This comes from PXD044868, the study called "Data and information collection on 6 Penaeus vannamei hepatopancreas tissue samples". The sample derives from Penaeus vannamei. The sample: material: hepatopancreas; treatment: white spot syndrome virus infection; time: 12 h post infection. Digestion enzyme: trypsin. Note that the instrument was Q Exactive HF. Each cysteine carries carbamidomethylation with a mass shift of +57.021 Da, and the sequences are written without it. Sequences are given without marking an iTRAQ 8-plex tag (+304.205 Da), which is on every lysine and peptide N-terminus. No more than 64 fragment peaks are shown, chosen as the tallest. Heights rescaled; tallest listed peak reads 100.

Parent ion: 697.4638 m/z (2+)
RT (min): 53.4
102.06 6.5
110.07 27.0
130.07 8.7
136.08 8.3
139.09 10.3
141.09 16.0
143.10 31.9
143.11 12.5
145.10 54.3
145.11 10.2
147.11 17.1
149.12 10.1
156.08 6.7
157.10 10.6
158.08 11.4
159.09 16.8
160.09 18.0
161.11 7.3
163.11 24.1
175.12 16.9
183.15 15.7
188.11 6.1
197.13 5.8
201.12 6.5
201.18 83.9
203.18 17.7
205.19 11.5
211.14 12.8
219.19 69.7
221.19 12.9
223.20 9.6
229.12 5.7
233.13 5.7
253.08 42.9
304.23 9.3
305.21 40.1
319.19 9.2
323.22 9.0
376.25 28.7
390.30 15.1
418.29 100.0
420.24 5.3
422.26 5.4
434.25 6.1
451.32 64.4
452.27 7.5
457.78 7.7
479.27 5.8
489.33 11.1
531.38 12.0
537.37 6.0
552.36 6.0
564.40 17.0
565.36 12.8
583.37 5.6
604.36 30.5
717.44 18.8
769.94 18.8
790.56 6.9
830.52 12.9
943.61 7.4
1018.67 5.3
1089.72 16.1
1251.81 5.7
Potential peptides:
- ALDLLLK (low)
- AIDLLIK (low)
The sequence fits with Ile and with Leu.
Observed mass: 1392.913 Da
Annotation, assuming the first:
102.06 6.5 <unknown>
110.07 27.0 <unknown>
130.07 8.7 <unknown>
136.08 8.3 <unknown>
139.09 10.3 <unknown>
141.09 16.0 <unknown>
143.10 31.9 <unknown>
143.11 12.5 <unknown>
145.10 54.3 <unknown>
145.11 10.2 <unknown>
147.11 17.1 <unknown>
149.12 10.1 <unknown>
156.08 6.7 <unknown>
157.10 10.6 <unknown>
158.08 11.4 <unknown>
159.09 16.8 <unknown>
160.09 18.0 <unknown>
161.11 7.3 <unknown>
163.11 24.1 <unknown>
175.12 16.9 <unknown>
183.15 15.7 <unknown>
188.11 6.1 <unknown>
197.13 5.8 <unknown>
201.12 6.5 <unknown>
201.18 83.9 <unknown>
203.18 17.7 <unknown>
205.19 11.5 <unknown>
211.14 12.8 <unknown>
219.19 69.7 <unknown>
221.19 12.9 <unknown>
223.20 9.6 <unknown>
229.12 5.7 <unknown>
233.13 5.7 <unknown>
253.08 42.9 <unknown>
304.23 9.3 <unknown>
305.21 40.1 <whole tag>
319.19 9.2 <unknown>
323.22 9.0 <unknown>
376.25 28.7 <b1>
390.30 15.1 <unknown>
418.29 100.0 <unknown>
420.24 5.3 <unknown>
422.26 5.4 <unknown>
434.25 6.1 <unknown>
451.32 64.4 <y1>
452.27 7.5 <unknown>
457.78 7.7 <unknown>
479.27 5.8 <unknown>
489.33 11.1 <b2>
531.38 12.0 <unknown>
537.37 6.0 <unknown>
552.36 6.0 <unknown>
564.40 17.0 <y2>
565.36 12.8 <unknown>
583.37 5.6 <unknown>
604.36 30.5 <b3>
717.44 18.8 <b4>
769.94 18.8 <unknown>
790.56 6.9 <y4>
830.52 12.9 <b5>
943.61 7.4 <b6>
1018.67 5.3 <y6>
1089.72 16.1 <unknown>
1251.81 5.7 <unknown>